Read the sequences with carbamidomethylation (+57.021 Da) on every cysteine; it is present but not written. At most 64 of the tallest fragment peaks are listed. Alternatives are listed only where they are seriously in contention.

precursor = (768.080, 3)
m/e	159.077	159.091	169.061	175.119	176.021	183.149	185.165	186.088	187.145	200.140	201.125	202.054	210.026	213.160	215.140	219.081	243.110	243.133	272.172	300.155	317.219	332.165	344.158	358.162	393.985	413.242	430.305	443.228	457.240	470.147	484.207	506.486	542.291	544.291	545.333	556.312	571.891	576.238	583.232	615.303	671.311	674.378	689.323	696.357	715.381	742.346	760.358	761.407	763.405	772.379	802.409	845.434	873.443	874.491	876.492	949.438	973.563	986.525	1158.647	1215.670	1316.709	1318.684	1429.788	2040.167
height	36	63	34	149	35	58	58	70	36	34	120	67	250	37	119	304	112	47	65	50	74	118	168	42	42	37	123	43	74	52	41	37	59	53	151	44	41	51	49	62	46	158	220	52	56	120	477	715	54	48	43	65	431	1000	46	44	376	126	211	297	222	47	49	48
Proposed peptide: AM(ox)LEDIAILTGGQVISEDLGIK
Chance of being right: 0.99
PTMs: oxidation on M2 | Formula: C100H172N24O35S | Theoretical neutral mass: 2301.2138 Da | Explained intensity: 78% | Bonds covered: 16 of 21 | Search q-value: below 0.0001 | Observed mass: 2301.218 Da
Fragment assignments:
y3 +GIK	317.219
y4 +L	430.305
y5 +D	545.333
y6 +E	674.378
y7 +S	761.407
y8 +I	874.491
y9 +V	973.563
y11 +GQ	1158.647
y12 +G	1215.670
y13 +T	1316.709
y14 +L	1429.788
b2 +AM(ox)	219.081
b3 +L	332.165
b5 +ED	576.238
b6 +I	689.323
b7 +A	760.358
b8 +I	873.443
b9 +L	986.525
b6-H2O	671.311
b7-CH4SO	696.357
b7-H2O	742.346
internal-TG	159.077
internal-VI-CO	185.165
internal-GQ	186.088
internal-LT-CO	187.145
internal-IS	201.125
internal-VI	213.160
internal-LT	215.140
internal-GGQ	243.110
internal-LE	243.133
internal-DIA	300.155
internal-TGGQ	344.158
internal-LED	358.162
internal-DIAI	413.242

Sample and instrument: Proteolysis: trypsin. Note that the instrument was Q Exactive.